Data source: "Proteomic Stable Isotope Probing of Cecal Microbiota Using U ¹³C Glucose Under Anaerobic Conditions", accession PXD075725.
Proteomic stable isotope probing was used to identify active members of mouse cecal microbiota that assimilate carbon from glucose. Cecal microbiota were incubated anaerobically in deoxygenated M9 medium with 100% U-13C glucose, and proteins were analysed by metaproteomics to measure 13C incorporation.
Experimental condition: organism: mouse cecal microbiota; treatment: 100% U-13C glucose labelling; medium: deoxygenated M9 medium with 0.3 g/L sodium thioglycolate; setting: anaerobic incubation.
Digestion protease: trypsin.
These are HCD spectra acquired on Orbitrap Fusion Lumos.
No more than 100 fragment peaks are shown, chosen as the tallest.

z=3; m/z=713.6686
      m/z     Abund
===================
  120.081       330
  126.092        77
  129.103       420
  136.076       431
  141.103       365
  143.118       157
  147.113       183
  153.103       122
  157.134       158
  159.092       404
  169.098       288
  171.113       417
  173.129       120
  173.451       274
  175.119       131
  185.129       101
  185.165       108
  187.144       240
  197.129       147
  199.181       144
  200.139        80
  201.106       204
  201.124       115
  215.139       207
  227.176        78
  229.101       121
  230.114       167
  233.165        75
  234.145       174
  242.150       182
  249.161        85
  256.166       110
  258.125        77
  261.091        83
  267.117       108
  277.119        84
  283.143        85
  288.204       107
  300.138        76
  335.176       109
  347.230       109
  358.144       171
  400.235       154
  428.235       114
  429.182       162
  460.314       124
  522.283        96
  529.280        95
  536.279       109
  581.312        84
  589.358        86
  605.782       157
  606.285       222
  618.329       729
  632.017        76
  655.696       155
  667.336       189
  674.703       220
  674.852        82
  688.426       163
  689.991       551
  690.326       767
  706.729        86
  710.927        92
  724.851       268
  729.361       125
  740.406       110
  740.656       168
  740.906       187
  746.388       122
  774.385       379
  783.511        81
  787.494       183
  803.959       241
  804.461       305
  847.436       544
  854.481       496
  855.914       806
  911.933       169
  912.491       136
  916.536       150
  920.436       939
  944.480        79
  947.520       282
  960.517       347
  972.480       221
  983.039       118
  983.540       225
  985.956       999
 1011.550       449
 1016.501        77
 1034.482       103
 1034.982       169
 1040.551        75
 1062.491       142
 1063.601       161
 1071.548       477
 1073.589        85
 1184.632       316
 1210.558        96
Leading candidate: APMEYVDEFLQNQENRR (prob. 99%)
Modifications: none; Formula: C91H139N27O31S; Calculated mass: 2137.9851 Da; Matched intensity: 34%; Backbone bonds with an ion: 9 of 16; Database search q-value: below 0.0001; Residues whose order the peaks leave open: E8-F9, L10-R16
Ions assigned:
y15++	985.956
y14++	920.436
y13++	855.914
y16+++ isotope	690.326
y16+++	689.991
immonium Y	136.076
y12++	774.385
a2	141.103
immonium F	120.081
b2	169.098
y11++	724.851
y10++	667.336
internal-PME	358.144
y16++ isotope	1034.982
b4	429.182
y1	175.119
y3-NH3	428.235
y16++	1034.482
y8++	529.280
b3	300.138
Further peaks fit a co-eluting peptide: IGAWTADKTKFEVVEILSK (3+, m/z 712.40): y1 147.113, b2 171.113, y2 234.145, b3 242.150, y3 347.230, y4 460.314, y5 589.358, y6 688.426, y7 787.494, y8 916.536, b9 944.480, y9 1063.601